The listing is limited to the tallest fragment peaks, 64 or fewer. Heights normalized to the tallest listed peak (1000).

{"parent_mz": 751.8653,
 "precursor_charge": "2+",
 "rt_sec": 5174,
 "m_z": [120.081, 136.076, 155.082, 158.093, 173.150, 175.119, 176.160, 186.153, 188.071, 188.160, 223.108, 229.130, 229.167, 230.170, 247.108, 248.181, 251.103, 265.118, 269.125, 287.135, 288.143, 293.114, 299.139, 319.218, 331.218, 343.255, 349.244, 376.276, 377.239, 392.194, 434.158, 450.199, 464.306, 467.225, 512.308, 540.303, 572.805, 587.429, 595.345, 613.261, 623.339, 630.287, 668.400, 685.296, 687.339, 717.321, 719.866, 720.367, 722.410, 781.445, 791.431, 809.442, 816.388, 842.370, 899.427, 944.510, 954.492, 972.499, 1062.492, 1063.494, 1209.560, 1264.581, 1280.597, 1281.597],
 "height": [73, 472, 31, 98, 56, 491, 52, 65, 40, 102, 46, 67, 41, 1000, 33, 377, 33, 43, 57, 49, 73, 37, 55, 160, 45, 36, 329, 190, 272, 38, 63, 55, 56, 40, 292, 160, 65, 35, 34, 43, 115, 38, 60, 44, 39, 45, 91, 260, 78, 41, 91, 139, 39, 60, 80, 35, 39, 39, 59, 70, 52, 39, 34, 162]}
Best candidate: [+229.1629]-FYM[+15.9949]VSYYER - 99%
Mods: a TMT 6/10/11-plex tag on the N-terminus and oxidation on M3 | Calculated monoisotopic mass: 1501.7114 Da | Precursor error: +3.1 ppm | Bond coverage: 7 of 8 | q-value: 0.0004 | Protein: WD repeat-containing protein 7 (Wdr7, Q920I9) | Position in protein: 1355-1363 | Observed mass: 1501.716 Da | Stretches of unproven order: Y7-E8
Ions assigned:
- immonium F, 120.081
- immonium Y, 136.076
- y1-NH3, 158.093
- y1, 175.119
- tag ion, 230.170
- y2-NH3, 287.135
- a1, 349.244
- b1, 377.239
- y3-NH3, 450.199
- y3, 467.225
- a2, 512.308
- b2, 540.303
- y4-NH3, 613.261
- b3-CH4SO, 623.339
- y4, 630.287
- b3, 687.339
- y5, 717.321
- prec-CH4SO^2, 719.866
- b4-CH4SO, 722.410
- b5-CH4SO, 809.442
- y6, 816.388
- y7-CH4SO, 899.427
- b6-CH4SO, 972.499
- y8-CH4SO, 1062.492
- y8-CH4SO 13C, 1063.494

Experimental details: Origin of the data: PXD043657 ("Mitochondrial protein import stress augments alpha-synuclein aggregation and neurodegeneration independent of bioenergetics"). Sample origin: Mus musculus. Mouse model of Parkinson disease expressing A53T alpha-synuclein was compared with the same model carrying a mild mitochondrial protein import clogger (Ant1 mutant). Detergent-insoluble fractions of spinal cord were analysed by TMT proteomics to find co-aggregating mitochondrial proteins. Proteolytic enzyme: trypsin. Data acquired on Orbitrap Fusion Lumos.